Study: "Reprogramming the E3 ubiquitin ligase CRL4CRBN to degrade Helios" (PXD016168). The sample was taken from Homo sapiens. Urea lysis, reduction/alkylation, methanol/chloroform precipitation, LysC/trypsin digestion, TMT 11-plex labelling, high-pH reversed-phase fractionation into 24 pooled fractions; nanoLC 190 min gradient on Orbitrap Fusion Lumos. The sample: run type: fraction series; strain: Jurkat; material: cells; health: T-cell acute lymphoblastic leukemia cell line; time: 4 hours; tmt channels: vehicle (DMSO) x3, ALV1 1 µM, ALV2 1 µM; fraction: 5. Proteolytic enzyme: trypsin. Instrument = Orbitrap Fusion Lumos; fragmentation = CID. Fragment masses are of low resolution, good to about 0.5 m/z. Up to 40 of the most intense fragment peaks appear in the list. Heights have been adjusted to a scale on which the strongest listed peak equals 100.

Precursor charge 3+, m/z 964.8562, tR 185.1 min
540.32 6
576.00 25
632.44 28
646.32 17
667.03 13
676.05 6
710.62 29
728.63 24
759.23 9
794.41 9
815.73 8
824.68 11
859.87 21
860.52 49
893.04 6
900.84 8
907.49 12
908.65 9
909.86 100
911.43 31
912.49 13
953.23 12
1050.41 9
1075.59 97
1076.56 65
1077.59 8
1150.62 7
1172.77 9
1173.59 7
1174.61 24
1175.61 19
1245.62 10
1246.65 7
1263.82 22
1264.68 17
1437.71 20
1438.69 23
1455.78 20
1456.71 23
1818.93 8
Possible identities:
- (+229.16)-EGETPPAPAALSSPLAVPALSASSLSSR: 90%
Mods: a TMT 6/10/11-plex tag on the N-terminus; Molecular formula: C123[13C]4H211N32[15N]O43; Mass error: +0.9 ppm; Cleavages seen: 13 of 27; Neutral mass: 2891.547 Da; Stretches of unproven order: E1-T4, P5-A7, P8-A9, P14-L15, P18-A19, S21-S23, S24-R28
Peak labels: b(9)^2 at 540.32 | b(10)^2 at 576.00 | b(11)^2 at 632.44 | b(4) at 646.32 | b(12)^2 at 676.05 | y(15)^2 at 728.63 | y(8) at 794.41 | b(15)^2 at 824.68 | b(16)^2 at 859.87 | y(9) at 907.49 | b(17)^2 at 909.86 | b(7) at 911.43 | b(7)+i at 912.49 | b(20)^2 at 1050.41 | y(11) at 1075.59 | y(11)+i at 1076.56 | b(10) at 1150.62 | b(23)^2 at 1172.77 | y(12) at 1174.61 | y(12)+i at 1175.61 | y(13) at 1245.62 | y(13)+i at 1246.65 | b(25)-H2O^2 or b(11) at 1263.82 | b(13) at 1437.71 | y(15) at 1455.78